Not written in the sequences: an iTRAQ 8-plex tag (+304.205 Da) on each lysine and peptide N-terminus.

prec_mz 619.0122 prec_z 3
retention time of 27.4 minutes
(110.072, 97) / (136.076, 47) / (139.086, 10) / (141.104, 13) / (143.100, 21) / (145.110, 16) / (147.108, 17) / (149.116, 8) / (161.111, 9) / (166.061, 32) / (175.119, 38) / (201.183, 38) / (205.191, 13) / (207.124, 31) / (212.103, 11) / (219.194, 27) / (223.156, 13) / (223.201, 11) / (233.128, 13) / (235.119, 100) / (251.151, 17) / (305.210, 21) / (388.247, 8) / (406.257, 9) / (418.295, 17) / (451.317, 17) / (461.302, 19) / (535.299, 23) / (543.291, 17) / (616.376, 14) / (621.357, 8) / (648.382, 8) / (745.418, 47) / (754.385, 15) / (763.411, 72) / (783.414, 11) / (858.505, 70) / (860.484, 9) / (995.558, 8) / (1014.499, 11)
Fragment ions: 110.072 = imm H, 175.119 = y1, 305.210 = whole tag, 406.257 = b1, 535.299 = b2, 616.376 = y5, 648.382 = b3, 745.418 = y6, 763.411 = b4, 858.505 = y7, 995.558 = y8
Possible peptides: {"TELDPHLENLITR": 0.99}
PTMs: only the fixed ones
Molecular formula: C74[13C]7H135N22[15N]O26
Calculated mass: 1854.0154 Da
Matched intensity: 41%
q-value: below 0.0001
Taxon: Acanthochromis polyacanthus
Neutral mass: 1854.015 Da
Likely also present: LSDYFPKPYPNPEAAR/4 at m/z 619.09, with 543.291 = y5, 754.385 = y7, 783.414 = b4, 1014.499 = y9

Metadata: Sample origin: Acanthochromis polyacanthus. Protein cleavage by trypsin. Mass spectrometer used: Q Exactive HF.